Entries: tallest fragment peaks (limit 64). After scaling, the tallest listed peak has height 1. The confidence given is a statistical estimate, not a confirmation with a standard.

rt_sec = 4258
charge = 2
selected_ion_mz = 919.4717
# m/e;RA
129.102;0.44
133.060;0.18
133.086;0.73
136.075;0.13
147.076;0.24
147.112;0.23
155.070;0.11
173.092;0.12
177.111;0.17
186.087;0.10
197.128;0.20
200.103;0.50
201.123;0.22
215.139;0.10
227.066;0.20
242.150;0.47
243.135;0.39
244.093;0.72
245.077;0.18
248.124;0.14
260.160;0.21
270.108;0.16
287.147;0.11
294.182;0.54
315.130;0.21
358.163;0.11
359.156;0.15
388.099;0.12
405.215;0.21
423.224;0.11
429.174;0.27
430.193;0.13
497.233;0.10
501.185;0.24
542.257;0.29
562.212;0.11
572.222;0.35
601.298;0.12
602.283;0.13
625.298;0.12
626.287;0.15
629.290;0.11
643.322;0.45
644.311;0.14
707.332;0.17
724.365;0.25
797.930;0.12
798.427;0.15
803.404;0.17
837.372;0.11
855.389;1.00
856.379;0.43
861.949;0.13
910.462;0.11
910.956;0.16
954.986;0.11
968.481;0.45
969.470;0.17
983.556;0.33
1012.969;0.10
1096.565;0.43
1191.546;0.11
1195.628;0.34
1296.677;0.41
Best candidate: DQANLTVKLPDGYEFK
Certainty: 0.99
Also possible: none found
Modifications: none; Chemical formula: C83H128N20O27; Monoisotopic mass: 1836.9258 Da; Explained intensity: 58%; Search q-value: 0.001; Organism: Homo sapiens; Neutral mass: 1836.929 Da
Peaks accounted for:
  129.102 y(1)-H2O
  136.075 immonium Y
  147.112 y(1)
  186.087 int. AN
  197.128 int. LT-H2O
  200.103 int. QA
  201.123 int. TV
  215.139 int. LT
  227.066 b(2)-NH3
  244.093 b(2)
  270.108 int. PDG
  294.182 y(2)
  315.130 b(3)
  405.215 y(3)-H2O
  423.224 y(3)
  429.174 b(4)
  542.257 b(5)
  562.212 int. PDGYE
  625.298 b(6)-H2O
  626.287 b(6)-NH3
  724.365 b(7)-H2O
  797.930 y(14)^2+
  798.427 y(14)^2+ M+1
  837.372 y(7)-H2O
  855.389 y(7)
  861.949 y(15)^2+
  910.462 p-H2O^2+
  910.956 p-NH3^2+
  968.481 y(8)
  983.556 b(9)
  1096.565 y(9)
  1195.628 b(11)
  1296.677 y(11)

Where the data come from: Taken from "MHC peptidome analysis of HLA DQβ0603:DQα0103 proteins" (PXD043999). Species of origin: Homo sapiens. HLA-DQ peptides eluted from purified protein, C18 cartridge cleanup (0.1% TFA wash, 50% acetonitrile elution), nanoLC C18 60 min gradient, Q Exactive data-dependent CID MS/MS, label free. Sample conditions: material: EBV-transformed B cell line, HLA-DQ peptidome. Measurement was carried out with no protease digestion. The fragmentation method was HCD, and the measurements were made on Q Exactive.